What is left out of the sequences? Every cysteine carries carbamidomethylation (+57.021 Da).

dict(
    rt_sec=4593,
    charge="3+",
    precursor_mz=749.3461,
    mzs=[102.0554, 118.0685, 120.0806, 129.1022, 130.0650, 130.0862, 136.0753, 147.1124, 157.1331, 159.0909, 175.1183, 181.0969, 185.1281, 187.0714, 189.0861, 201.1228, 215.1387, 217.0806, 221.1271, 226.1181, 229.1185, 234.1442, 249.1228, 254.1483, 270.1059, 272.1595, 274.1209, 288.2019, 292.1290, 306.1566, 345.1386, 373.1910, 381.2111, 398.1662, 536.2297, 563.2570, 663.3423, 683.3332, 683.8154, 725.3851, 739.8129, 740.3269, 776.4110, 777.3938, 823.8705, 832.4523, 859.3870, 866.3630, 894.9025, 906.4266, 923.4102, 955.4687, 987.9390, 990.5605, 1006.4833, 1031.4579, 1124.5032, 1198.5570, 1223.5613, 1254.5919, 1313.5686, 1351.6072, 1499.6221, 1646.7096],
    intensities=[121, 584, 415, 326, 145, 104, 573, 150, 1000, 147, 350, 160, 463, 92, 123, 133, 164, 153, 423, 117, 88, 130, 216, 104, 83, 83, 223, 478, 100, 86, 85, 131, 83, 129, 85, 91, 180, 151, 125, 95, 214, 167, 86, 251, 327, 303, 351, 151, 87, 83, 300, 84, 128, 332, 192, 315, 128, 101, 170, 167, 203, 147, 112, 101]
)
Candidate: ALSEGAAFWDDQTEKDTFSK, probability 99%
Molecular formula: C99H144N24O36
Error: -0.5 ppm
Share of listed intensity explained: 41%
Bonds covered: 13 of 19
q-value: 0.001
Taxon: Marchantia polymorpha
Order taken from the database: A1-L2, F8-W9, D11-Q12, T13-E14, K15-T17
Peak annotations: imm E 102.0554, imm F 120.0806, y1-H2O 129.1022, y1-NH3 130.0862, y1 147.1124, a2 157.1331, imm W 159.0909, b2 185.1281, y2 234.1442, b3-H2O 254.1483, b3 272.1595, internal DQT 345.1386, y3 381.2111, y6 725.3851, y13++ 823.8705, y14++ 859.3870, y15++ 894.9025, y16++ 923.4102, y8 955.4687, y17++ 987.9390, y18++ 1031.4579, y10 1198.5570, y11 1313.5686, y13 1646.7096

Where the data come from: The sample is from Marchantia polymorpha. Sample conditions: run type: fraction series; material: thallus with rhizoids; pooled conditions: Tak-1, Tak-2, Mpfer-1, Mpmri-1; extract: strong cation exchange fractionation; fraction: SCX fraction 7. Enzymatic digestion was performed using trypsin. Mass spectrometer: Q Exactive Plus. Fragmentation method: HCD.